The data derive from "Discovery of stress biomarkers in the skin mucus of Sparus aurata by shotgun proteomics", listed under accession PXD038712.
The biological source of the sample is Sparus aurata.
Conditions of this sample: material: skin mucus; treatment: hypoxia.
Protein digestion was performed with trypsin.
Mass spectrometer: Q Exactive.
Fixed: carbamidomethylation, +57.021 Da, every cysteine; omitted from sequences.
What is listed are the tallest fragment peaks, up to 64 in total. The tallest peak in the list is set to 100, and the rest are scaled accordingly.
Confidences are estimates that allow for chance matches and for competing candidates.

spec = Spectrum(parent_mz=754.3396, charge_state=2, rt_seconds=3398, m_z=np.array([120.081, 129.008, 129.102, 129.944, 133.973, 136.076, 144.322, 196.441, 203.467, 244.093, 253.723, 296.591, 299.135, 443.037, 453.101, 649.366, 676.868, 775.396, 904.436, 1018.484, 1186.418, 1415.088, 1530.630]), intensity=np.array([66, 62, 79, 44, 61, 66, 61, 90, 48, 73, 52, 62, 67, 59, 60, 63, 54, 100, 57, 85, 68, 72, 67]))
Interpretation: AGDM[Oxidation]VNEPMMVAAR (confidence 90%)
Modifications: oxidation on M4
Matched intensity: 21%
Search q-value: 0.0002
Protein match: Vinculin (VCL, A0A671YIS2)
Location: 890-903
Species: Sparus aurata
Matched peaks:
- 775.396: y7
- 904.436: y8
- 1018.484: y9
- 244.093: b3